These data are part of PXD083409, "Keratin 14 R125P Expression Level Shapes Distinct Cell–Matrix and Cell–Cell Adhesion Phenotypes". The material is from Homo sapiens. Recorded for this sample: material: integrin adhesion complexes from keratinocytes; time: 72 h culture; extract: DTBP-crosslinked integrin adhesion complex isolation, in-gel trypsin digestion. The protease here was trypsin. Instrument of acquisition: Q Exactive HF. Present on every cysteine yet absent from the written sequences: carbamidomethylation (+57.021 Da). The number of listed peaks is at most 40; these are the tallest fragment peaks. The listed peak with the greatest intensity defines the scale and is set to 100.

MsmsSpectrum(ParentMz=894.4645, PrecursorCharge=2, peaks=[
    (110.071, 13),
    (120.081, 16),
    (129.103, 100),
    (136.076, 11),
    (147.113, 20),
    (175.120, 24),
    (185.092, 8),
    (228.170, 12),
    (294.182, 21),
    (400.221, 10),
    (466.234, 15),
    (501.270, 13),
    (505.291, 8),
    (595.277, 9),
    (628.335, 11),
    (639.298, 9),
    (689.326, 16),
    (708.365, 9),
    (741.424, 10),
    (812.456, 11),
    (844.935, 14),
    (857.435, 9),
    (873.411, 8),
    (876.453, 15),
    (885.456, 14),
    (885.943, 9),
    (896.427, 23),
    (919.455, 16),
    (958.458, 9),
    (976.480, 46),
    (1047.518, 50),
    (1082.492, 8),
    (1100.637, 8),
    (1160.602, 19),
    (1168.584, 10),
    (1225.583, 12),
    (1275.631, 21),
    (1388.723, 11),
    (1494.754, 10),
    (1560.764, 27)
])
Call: VKGDLDIAGPNLEGDFK, 99%
Mods: none; Calculated mass: 1786.9101 Da; Precursor mass error: +2.4 ppm; Explained intensity: 69%; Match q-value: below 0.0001; Protein's organism: Homo sapiens; Observed mass: 1786.914 Da; Order taken from the database: G3-D4, P10-N11, G14-D15
Interpreted peaks:
m/z 120.081: imm(F)
m/z 129.103: y1-H2O
m/z 147.113: y1
m/z 228.170: b2
m/z 294.182: y2
m/z 400.221: b4
m/z 466.234: y4
m/z 595.277: y5
m/z 628.335: b6
m/z 708.365: y6
m/z 741.424: b7
m/z 812.456: b8
m/z 844.935: y16^2
m/z 885.456: parent-H2O^2
m/z 919.455: y8
m/z 976.480: y9
m/z 1047.518: y10
m/z 1160.602: y11
m/z 1275.631: y12
m/z 1388.723: y13
m/z 1494.754: b15
m/z 1560.764: y15